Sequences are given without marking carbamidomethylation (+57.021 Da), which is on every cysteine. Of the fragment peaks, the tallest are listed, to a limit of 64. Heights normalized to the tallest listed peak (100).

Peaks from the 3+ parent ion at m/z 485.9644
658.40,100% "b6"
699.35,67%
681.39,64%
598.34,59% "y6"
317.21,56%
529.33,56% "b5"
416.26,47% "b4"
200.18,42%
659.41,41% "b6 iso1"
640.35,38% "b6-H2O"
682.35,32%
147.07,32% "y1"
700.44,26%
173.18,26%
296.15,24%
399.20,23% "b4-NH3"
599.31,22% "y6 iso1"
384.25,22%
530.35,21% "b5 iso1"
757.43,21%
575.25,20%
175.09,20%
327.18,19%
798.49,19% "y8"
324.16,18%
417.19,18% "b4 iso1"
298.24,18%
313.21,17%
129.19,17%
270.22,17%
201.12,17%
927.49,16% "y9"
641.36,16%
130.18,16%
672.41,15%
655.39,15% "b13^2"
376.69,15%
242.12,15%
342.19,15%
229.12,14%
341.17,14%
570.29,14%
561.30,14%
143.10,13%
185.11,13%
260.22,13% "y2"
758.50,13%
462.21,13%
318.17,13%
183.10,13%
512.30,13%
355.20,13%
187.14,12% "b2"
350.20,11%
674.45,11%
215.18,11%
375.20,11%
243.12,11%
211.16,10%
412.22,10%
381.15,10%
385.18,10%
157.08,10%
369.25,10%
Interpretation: SVKTIESIPGAIIK
Reliability: secure
PTMs: none
Theoretical neutral mass: 1454.8708 Da
Precursor mass error: +0.4 ppm
Explained intensity: 37%
Organism: Trichodesmium erythraeum
Order not fixed by the main ion series: S1-V2, K3-T4, S7-I8, P9-I12

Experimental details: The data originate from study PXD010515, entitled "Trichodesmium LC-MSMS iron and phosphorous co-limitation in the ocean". The biological material was derived from Trichodesmium erythraeum IMS101. The sample was digested using trypsin. Measured on Orbitrap Fusion. Expect fragment mass errors of up to 0.5 m/z.